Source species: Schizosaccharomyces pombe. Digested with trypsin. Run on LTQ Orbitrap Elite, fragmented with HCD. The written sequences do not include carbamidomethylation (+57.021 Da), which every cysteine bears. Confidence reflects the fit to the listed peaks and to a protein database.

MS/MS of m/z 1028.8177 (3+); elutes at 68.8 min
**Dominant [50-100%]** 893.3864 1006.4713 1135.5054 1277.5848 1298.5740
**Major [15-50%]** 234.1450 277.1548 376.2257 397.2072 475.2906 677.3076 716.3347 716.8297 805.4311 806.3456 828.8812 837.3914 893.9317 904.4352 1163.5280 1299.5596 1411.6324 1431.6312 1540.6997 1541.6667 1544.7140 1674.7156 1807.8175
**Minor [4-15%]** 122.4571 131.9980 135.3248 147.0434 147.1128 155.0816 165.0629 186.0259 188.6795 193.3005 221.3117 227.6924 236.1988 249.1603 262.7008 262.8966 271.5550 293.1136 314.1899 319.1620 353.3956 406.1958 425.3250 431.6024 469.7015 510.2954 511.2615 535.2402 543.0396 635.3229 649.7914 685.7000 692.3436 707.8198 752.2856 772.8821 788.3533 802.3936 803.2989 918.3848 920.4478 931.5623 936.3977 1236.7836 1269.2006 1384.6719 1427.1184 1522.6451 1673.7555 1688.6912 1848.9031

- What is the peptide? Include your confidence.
  IYVVCGLDNENPGIEIYEISENDDVSK
Match confidence: near certain

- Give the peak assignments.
  147.1128 -> y1 | 155.0816 -> int PG | 234.1450 -> y2 | 249.1603 -> a2 | 277.1548 -> b2 | 293.1136 -> int YE | 376.2257 -> b3 | 397.2072 -> int PGIE | 406.1958 -> int EIY | 475.2906 -> b4 | 510.2954 -> int PGIEI | 535.2402 -> int EIYE | 635.3229 -> b5 | 649.7914 -> y11++ | 677.3076 -> y6 | 692.3436 -> b6 | 788.3533 -> y7-H2O | 805.4311 -> b7 | 806.3456 -> y7 | 893.3864 -> y8 | 904.4352 -> y16++ | 920.4478 -> b8 | 1006.4713 -> y9 | 1135.5054 -> y10 | 1163.5280 -> b10 | 1277.5848 -> b11 | 1298.5740 -> y11 | 1540.6997 -> y13

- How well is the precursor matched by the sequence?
  The mass error is +1.0 ppm, as the calculated m/z is 1028.8167.